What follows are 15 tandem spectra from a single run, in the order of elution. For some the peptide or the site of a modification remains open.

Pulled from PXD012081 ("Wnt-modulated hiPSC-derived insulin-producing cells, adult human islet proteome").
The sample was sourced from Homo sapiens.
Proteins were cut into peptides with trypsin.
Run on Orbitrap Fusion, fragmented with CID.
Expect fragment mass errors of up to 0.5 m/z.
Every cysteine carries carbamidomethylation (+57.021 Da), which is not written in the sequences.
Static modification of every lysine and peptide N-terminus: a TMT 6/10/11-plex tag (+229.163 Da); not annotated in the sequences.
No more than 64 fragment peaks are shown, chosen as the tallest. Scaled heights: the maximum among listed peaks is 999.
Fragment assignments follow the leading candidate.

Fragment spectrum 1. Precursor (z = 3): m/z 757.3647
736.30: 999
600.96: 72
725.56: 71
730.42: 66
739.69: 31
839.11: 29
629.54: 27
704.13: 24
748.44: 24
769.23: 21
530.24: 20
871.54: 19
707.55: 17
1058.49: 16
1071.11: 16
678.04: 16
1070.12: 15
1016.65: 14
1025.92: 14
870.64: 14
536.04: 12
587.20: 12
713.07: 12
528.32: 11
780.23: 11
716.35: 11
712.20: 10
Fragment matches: 769.23 = y9, 530.24 = b3, 600.96 = b10^2, 629.54 = b11^2
Putative peptide: QGDRGEAGAQ[Deamidated]GPM[Oxidation]GPSGPAGAR (prob. 55%); or QGDR[Deamidated]GEAGAQGPM[Oxidation]GPSGPAGAR (prob. 10%); or Q[Deamidated]GDRGEAGAQGPM[Oxidation]GPSGPAGAR (prob. 10%); or QGDRGEAGAQ[Deamidated]GP[Oxidation]MGPSGPAGAR (prob. 5%)

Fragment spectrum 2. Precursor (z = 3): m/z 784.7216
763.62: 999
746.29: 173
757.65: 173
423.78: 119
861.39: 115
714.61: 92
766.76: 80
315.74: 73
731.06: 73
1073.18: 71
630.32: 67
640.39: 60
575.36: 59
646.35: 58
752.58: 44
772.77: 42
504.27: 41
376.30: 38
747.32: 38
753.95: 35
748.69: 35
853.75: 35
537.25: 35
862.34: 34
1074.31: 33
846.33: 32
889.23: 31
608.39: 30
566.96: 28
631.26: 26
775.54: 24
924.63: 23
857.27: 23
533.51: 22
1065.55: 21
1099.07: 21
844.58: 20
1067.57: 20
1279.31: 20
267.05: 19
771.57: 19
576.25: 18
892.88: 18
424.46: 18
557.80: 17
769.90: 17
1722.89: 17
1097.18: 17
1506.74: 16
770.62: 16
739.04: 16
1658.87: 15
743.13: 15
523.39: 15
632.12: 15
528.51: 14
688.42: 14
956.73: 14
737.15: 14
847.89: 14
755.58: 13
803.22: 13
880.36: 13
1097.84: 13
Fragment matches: 376.30 = y1, 504.27 = y2, 575.36 = y3, 646.35 = y4, 861.39 = y6, 537.25 = y8^2, 1506.74 = y12, 753.95 = y12^2, 630.32 = b3, 315.74 = b3^2, 846.33 = b5, 423.78 = b5^2, 566.96 = b8^2, 640.39 = b9^2, 746.29 = b11^2, 853.75 = b13^2, 889.23 = b14^2, 576.25 = y3+i, 862.34 = y6+i
Putative peptide: ERN[Deamidated]TDQASM[Oxidation]PDNTAAQK (prob. 95%)
Formula: C89[13C]8H160N26[15N]2O37S; Share of listed intensity explained: 32%

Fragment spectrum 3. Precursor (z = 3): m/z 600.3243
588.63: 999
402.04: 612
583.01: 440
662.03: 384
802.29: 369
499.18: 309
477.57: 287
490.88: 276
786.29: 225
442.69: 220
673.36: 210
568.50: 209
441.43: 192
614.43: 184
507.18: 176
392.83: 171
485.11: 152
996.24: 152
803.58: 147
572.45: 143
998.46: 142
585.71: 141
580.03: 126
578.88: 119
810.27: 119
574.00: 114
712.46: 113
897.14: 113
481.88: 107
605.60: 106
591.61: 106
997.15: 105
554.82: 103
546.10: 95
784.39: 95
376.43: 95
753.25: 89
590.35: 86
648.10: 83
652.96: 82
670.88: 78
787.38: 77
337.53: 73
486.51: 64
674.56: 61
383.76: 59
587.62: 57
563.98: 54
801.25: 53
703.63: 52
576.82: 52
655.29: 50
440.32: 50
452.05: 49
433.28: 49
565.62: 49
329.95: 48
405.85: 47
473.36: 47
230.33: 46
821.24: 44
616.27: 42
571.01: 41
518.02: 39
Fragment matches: -
Putative peptide: no peptide assigned

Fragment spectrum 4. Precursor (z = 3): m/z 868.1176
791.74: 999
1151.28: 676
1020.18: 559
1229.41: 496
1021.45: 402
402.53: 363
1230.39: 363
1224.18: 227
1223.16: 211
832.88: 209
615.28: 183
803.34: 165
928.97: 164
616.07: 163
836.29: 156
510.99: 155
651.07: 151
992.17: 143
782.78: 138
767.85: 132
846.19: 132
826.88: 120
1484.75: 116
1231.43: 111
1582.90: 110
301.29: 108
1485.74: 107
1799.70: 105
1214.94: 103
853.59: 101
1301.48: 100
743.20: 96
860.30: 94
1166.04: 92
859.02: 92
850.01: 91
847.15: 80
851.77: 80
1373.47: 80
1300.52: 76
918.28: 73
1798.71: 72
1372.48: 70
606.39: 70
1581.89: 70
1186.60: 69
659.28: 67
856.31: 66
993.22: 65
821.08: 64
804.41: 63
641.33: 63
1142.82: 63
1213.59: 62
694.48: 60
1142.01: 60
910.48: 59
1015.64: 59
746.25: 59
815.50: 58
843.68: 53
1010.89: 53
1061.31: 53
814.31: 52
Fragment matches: 803.34 = y5, 402.53 = y5^2, 918.28 = y6, 1229.41 = y9, 615.28 = y9^2, 1300.52 = y10, 694.48 = y11^2, 1484.75 = y12, 743.20 = y12^2, 1581.89 = y13, 791.74 = y13^2, 928.97 = y15^2, 1015.64 = y17^2, 1151.28 = y20^2, 767.85 = y20^3, 659.28 = b5, 746.25 = b6, 860.30 = b7, 1020.18 = b8, 1301.48 = b11, 1372.48 = b12, 1798.71 = b16, 1166.04 = b19^2, 1142.01 = y20-18^2, 651.07 = b11^2 or y10^2, 782.78 = y13-17^2 or y13-18^2, 804.41 = y5+i, 1230.39 = y9+i, 1485.74 = y12+i
Putative peptide: APSSSSNCPPSAPTLDSSKPR picked at isotope +1 (prob. 99%)
Formula: C103[13C]8H183N29[15N]2O38S; Share of listed intensity explained: 60%; From protein: AF4/FMR2 family member 4 (AFF4, Q9UHB7)

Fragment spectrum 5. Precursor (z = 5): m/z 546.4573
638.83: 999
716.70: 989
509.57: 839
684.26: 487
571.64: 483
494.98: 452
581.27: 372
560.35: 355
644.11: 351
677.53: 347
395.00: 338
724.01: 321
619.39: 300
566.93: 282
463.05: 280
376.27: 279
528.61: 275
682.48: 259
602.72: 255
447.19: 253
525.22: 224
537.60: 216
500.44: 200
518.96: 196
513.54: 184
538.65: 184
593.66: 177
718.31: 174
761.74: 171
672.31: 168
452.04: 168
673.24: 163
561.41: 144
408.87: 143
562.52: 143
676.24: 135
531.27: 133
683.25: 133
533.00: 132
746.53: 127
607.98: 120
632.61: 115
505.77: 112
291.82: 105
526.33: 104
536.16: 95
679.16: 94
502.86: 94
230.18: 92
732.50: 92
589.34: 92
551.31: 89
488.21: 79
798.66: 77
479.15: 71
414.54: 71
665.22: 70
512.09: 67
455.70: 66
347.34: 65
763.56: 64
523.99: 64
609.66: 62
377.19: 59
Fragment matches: 376.27 = y1, 447.19 = y2, 560.35 = y3, 746.53 = y5, 566.93 = y8^2, 682.48 = y10^2, 581.27 = y13^3, 619.39 = y14^3, 684.26 = y16^3, 679.16 = b3, 408.87 = b4^2, 494.98 = b6^2, 551.31 = b7^2, 607.98 = b8^2, 763.56 = b10^2, 798.66 = b11^2, 377.19 = y1+i, 561.41 = y3+i
Putative peptide: ECCHGDLLECADDRADLAK, carrying a sodium ion in place of a proton (+21.982 Da) at an undetermined site (prob. 90%)

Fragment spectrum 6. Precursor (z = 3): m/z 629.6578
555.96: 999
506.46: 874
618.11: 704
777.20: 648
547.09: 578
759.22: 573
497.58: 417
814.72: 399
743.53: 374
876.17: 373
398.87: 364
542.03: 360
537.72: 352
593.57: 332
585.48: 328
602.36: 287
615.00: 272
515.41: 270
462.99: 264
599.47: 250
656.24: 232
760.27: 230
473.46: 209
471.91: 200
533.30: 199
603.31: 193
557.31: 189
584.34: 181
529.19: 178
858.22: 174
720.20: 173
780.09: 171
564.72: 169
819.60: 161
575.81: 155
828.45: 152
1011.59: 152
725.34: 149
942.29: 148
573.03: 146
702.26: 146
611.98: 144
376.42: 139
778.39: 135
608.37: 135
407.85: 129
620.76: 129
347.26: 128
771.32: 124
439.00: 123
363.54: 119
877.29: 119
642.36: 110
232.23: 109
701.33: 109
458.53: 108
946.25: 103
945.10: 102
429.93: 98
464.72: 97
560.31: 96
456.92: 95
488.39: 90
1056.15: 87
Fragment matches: 232.23 = y2, 347.26 = y3, 560.31 = y5, 720.20 = y6, 777.20 = y7, 876.17 = y8, 439.00 = y8^2, 473.46 = y9^2, 537.72 = y10^2, 573.03 = y11^2, 585.48 = b3, 642.36 = b4, 743.53 = b5, 1011.59 = b8, 506.46 = b8^2, 555.96 = b9^2, 584.34 = b10^2, 828.45 = b14^2, 702.26 = y6-18, 725.34 = b5-18, 497.58 = b8-18^2, 547.09 = b9-18^2, 819.60 = b14-18^2, 557.31 = a3, 778.39 = y7+i, 877.29 = y8+i
Putative peptide: EILGTAQS[Dehydrated]VGCNVDGR (prob. 70%); or EILGT[Dehydrated]AQSVGCNVDGR (prob. 10%)
From protein: Large ribosomal subunit protein uL11 (RPL12, P30050)

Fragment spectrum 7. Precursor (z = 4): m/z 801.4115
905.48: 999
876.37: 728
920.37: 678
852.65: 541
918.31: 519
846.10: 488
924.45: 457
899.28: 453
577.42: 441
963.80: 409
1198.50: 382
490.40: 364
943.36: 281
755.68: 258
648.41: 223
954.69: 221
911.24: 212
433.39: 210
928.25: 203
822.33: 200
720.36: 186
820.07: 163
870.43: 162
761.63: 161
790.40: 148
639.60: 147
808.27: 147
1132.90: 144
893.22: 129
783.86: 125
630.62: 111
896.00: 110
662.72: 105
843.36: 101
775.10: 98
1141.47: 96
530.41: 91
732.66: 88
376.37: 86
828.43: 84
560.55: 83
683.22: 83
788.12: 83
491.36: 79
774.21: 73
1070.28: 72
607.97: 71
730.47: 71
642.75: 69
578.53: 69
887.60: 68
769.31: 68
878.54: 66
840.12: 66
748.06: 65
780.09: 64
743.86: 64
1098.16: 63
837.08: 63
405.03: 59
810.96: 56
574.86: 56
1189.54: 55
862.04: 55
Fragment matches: 376.37 = y1, 433.39 = y2, 490.40 = y3, 577.42 = y4, 648.41 = y5, 808.27 = y6, 405.03 = y6^2, 639.60 = y11^2, 683.22 = y12^2, 820.07 = b13^2, 920.37 = b15^2, 963.80 = b16^2, 1141.47 = b20^2, 1198.50 = b21^2, 852.65 = b22^3, 876.37 = b23^3, 905.48 = b24^3, 924.45 = b25^3, 943.36 = b26^3, 790.40 = y6-18, 810.96 = b13-18^2, 911.24 = b15-18^2, 954.69 = b16-18^2, 732.66 = y13^2 or b19^3, 761.63 = b20^3 or b12-18^2, 870.43 = b14^2 or b23-18^3, 491.36 = y3+i, 578.53 = y4+i
Putative peptide: TN[Deamidated]HIGHTGYLNTVTVSPDGSLCASGGK (prob. 55%); or TNHIGHTGYLN[Deamidated]TVTVSPDGSLCASGGK (prob. 30%)
From protein: Small ribosomal subunit protein RACK1 (RACK1, P63244)

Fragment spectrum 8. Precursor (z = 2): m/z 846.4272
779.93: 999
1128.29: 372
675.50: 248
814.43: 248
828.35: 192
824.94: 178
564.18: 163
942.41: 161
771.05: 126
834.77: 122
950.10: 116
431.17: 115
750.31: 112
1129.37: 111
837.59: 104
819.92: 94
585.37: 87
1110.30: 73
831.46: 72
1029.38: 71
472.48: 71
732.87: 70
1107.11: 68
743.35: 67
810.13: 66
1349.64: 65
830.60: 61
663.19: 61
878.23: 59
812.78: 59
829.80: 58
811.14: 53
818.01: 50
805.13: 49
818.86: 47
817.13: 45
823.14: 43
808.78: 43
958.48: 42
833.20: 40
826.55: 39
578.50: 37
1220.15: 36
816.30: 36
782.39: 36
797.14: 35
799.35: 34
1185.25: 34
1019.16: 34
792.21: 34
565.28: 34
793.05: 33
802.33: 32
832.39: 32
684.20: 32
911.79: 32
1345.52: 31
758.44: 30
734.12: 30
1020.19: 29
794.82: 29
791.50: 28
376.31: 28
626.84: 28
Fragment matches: 564.18 = y5, 663.19 = y6, 750.31 = y7, 878.23 = y8, 585.37 = b3, 743.35 = b5, 814.43 = b6, 942.41 = b7, 1029.38 = b8, 1128.29 = b9, 1345.52 = b11, 837.59 = precursor-18^2, 565.28 = y5+i, 1129.37 = b9+i
Putative peptide: EILGTAQSVGCNVD (prob. 99%)
Formula: C67[13C]4H119N18[15N]O26S; Share of listed intensity explained: 30%; From protein: Large ribosomal subunit protein uL11 (RPL12, P30050)

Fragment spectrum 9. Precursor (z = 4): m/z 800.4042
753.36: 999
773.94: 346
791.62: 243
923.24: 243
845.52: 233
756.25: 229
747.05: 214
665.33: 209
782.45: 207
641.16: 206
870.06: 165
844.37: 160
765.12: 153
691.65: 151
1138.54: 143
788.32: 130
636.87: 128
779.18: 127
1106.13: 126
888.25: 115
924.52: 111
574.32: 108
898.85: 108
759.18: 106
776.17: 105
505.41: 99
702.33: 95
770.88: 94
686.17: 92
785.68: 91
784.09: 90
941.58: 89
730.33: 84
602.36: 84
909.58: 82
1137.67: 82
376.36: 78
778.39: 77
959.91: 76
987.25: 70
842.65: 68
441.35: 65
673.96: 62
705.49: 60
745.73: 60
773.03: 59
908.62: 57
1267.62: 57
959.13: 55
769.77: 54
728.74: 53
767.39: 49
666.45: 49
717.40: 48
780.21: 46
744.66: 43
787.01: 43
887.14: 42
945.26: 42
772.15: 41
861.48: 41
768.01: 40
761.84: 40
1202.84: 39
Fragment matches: 665.33 = y3, 923.24 = y5, 1106.13 = y14^2, 770.88 = y15^3, 574.32 = b3, 702.33 = b5, 759.18 = b6, 888.25 = b7, 987.25 = b8, 730.33 = b12^2, 844.37 = b14^2, 1138.54 = b17^2, 776.17 = y4-18, 785.68 = b13-18^2, 666.45 = y3+i
Putative peptide: NMVGAGEVDEDLEVETKEECEK picked at isotope +1 (prob. 99%)
Formula: C125[13C]12H224N29[15N]3O50S2; Share of listed intensity explained: 24%; From protein: Splicing factor 45 (RBM17, Q96I25)

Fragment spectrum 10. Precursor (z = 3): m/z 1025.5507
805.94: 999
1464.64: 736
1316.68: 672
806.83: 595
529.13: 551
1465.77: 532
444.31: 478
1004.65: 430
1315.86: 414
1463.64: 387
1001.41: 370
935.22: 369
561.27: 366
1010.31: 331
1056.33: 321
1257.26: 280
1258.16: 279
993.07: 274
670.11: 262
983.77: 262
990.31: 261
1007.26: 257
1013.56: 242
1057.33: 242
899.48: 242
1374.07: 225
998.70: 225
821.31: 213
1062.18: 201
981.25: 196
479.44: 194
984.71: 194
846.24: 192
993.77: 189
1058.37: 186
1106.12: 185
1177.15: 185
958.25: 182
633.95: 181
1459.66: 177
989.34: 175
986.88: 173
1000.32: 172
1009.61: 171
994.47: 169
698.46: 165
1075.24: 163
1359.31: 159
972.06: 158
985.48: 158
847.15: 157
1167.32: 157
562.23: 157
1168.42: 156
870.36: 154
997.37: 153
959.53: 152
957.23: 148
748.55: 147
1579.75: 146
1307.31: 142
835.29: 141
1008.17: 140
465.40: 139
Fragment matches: 561.27 = y5, 846.24 = y8, 1463.64 = y14, 1009.61 = y20^2, 1315.86 = y24^2, 444.31 = b2, 479.44 = b5^2, 529.13 = b6^2, 633.95 = b8^2, 748.55 = b11^2, 805.94 = b12^2, 899.48 = b14^2, 1000.32 = b16^2, 1257.26 = b21^2, 562.23 = y5+i
Putative peptide: VDKGVVPLAGTDGETTTQGLDGLSER picked at isotope +1 (prob. 75%); or VDKGVVPLAGTDGETTTQ[Deamidated]GLDGLSER (prob. 5%)
From protein: Fructose-bisphosphate aldolase C (ALDOC, P09972)

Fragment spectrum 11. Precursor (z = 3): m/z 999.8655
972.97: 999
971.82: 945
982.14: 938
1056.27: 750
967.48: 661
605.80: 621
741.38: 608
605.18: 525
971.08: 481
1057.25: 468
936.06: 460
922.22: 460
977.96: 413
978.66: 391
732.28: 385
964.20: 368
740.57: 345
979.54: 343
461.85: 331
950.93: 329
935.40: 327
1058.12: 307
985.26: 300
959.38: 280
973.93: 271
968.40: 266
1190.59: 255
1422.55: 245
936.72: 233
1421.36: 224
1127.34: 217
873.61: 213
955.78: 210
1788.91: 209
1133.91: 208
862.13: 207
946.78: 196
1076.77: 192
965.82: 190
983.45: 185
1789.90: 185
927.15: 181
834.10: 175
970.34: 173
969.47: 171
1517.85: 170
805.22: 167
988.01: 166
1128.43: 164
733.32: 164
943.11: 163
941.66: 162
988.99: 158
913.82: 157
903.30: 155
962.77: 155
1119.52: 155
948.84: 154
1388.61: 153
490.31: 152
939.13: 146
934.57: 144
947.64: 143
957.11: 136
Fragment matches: 490.31 = y2, 732.28 = y4, 959.38 = y6, 1056.27 = y7, 1127.34 = y8, 1388.61 = y11, 1517.85 = y12, 1788.91 = y15, 922.22 = b4, 461.85 = b4^2, 605.18 = b7^2, 740.57 = b10^2, 805.22 = b11^2, 834.10 = b12^2, 862.13 = b13^2, 936.06 = b14^2, 971.82 = b15^2, 1076.77 = b17^2, 1133.91 = b18^2, 1190.59 = b19^2, 962.77 = b15-17^2 or b15-18^2, 733.32 = y4+i, 1057.25 = y7+i, 1128.43 = y8+i, 1789.90 = y15+i
Putative peptide: YGKDATN[Deamidated]VGDEGGFAPNILENK (prob. 90%)
Formula: C124[13C]12H212N29[15N]3O43; Share of listed intensity explained: 40%; From protein: Alpha-enolase (ENO1, P06733)

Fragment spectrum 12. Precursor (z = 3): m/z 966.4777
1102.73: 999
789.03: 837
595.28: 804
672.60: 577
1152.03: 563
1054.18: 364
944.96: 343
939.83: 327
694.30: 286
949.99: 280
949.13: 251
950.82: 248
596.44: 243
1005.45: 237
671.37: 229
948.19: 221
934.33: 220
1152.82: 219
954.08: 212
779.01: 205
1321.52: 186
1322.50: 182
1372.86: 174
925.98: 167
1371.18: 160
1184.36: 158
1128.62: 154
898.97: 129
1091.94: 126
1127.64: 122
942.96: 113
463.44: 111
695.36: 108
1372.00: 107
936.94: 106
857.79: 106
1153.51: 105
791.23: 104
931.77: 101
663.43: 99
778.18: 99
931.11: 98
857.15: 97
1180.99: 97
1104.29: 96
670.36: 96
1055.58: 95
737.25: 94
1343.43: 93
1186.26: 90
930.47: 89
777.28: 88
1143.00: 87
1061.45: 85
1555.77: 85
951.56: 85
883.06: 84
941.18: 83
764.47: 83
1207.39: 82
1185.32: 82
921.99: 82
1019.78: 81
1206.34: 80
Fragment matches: 463.44 = y2, 777.28 = y5, 1321.52 = y9, 1555.77 = y11, 1005.45 = y15^2, 1054.18 = y16^2, 1102.73 = y17^2, 1152.03 = y18^2, 595.28 = b3, 694.30 = b4, 791.23 = b5, 789.03 = b12^2, 857.79 = b13^2, 1061.45 = b16^2, 596.44 = b3+i, 695.36 = b4+i, 1322.50 = y9+i
Putative peptide: SYDVPPPPMEPDHPFYSNISK with a sodium ion in place of a proton (+21.982 Da) (unlocalised) (prob. 90%)

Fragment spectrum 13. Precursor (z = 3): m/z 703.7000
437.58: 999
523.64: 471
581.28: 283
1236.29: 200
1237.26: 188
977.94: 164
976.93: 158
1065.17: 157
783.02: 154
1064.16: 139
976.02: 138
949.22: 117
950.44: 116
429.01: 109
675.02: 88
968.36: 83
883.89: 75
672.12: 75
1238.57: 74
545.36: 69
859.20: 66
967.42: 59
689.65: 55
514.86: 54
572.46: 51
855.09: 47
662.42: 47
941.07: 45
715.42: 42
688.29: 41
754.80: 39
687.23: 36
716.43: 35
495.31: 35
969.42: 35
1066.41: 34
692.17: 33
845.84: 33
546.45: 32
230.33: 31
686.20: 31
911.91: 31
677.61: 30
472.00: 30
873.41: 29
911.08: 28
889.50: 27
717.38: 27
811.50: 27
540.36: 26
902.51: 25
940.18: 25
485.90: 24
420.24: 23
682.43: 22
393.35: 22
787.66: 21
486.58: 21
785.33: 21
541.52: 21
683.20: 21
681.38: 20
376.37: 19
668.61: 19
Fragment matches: 437.58 = y6^2, 523.64 = y8^2, 581.28 = y9^2, 785.33 = y12^2, 687.23 = b3, 949.22 = b5, 1064.16 = b6, 1236.29 = b8, 968.36 = b13^2, 686.20 = y4-17, 1237.26 = b8+i
Putative peptide: YFFFDDGN[Deamidated]GLKGNR (prob. 95%)
Formula: C92[13C]8H143N21[15N]2O27; Share of listed intensity explained: 49%; From protein: Signal peptidase complex subunit 3 (SPCS3, P61009)

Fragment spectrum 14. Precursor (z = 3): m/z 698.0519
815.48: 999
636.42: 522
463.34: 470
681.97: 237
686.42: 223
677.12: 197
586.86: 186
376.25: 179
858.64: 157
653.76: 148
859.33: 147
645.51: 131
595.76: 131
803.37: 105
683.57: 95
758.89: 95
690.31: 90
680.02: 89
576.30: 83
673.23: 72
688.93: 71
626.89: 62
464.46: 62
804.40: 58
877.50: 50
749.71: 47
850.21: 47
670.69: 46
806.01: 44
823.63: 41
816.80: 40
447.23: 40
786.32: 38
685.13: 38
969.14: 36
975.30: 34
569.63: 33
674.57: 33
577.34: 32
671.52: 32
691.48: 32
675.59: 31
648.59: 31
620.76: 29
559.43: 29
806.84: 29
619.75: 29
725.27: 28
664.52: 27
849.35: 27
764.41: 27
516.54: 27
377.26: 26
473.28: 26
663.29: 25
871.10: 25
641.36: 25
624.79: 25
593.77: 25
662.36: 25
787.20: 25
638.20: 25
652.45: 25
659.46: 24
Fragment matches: 376.25 = y1, 463.34 = y2, 576.30 = y3, 690.31 = y4, 803.37 = y5, 975.30 = b6, 595.76 = b9^2, 645.51 = b10^2, 758.89 = b12^2, 815.48 = b13^2, 586.86 = b9-18^2, 636.42 = b10-18^2, 858.64 = y14-18^2 or b14^2, 377.26 = y1+i, 464.46 = y2+i, 577.34 = y3+i, 691.48 = y4+i, 804.40 = y5+i
Putative peptide: EIN[Deamidated]DCIGGTVLNISK (prob. 85%)
Formula: C84[13C]8H156N20[15N]2O30S; Share of listed intensity explained: 58%; From protein: Ribosomal L1 domain-containing protein 1 (RSL1D1, O76021)

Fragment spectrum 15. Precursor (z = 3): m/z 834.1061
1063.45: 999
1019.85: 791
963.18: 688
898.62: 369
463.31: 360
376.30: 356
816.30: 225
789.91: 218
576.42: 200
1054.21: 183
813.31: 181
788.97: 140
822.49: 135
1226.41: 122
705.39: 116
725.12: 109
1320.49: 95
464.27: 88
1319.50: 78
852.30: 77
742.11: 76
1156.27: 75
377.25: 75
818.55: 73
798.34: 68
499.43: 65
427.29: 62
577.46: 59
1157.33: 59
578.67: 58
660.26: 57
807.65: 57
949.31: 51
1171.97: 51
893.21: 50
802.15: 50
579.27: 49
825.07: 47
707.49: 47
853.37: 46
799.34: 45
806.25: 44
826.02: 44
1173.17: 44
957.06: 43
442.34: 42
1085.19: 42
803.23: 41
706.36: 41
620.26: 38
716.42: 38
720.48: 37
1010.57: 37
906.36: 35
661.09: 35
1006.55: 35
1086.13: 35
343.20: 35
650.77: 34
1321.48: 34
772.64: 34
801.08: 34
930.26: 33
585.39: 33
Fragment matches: 376.30 = y1, 463.31 = y2, 576.42 = y3, 705.39 = y4, 772.64 = y11^2, 499.43 = b3, 579.27 = b9^2, 1320.49 = b10, 725.12 = b11^2, 825.07 = b13^2, 898.62 = b14^2, 963.18 = b15^2, 1019.85 = b16^2, 1063.45 = b17^2, 1054.21 = b17-18^2, 816.30 = b13-18^2 or b13-17^2, 377.25 = y1+i, 464.27 = y2+i, 577.46 = y3+i, 706.36 = y4+i, 1321.48 = b10+i
Putative peptide: GIVDQSQQ[Deamidated]AYQEAFEISK (prob. 40%); or GIVDQSQQAYQ[Deamidated]EAFEISK (prob. 35%); or GIVDQSQ[Deamidated]QAYQEAFEISK (prob. 15%); or GIVDQ[Deamidated]SQQAYQEAFEISK (prob. 5%)
From protein: 14-3-3 protein zeta/delta (YWHAZ, P63104)